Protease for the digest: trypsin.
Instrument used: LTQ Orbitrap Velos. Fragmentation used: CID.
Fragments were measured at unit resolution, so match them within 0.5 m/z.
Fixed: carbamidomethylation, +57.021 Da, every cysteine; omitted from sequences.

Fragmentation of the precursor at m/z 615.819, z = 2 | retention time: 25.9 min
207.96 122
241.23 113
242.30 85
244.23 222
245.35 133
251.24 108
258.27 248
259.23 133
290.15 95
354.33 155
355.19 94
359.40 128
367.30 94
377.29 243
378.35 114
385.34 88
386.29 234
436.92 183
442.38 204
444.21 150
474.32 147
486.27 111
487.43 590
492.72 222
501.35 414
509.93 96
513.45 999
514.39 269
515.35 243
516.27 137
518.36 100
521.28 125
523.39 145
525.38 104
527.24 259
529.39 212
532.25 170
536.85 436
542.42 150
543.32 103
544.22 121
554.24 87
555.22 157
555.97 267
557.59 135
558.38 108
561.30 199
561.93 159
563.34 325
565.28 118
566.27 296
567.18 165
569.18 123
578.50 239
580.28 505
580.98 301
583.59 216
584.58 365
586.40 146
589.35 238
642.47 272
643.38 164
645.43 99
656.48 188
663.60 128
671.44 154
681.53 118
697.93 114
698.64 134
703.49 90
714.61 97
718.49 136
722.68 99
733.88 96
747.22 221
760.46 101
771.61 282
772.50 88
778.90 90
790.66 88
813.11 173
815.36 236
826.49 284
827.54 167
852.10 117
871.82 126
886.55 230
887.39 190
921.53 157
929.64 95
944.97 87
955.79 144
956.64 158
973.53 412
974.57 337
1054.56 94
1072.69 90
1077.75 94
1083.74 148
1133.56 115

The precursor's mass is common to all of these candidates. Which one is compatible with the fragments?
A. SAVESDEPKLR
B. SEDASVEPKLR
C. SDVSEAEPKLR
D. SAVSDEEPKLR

Final answer: D, SAVSDEEPKLR. Match counts for b and y ions: 11 for A, 5 for B, 8 for C and 14 for D.

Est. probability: 98%
Fragment assignments:
258.27: b3
487.43: y8 2+
513.45: y4
514.39: y4 13C
536.85: y9 2+
563.34: y10-H2O 2+
589.35: b6
642.47: y5
771.61: y6
772.50: y6 13C
815.36: b8
886.55: y7
973.53: y8
1072.69: y9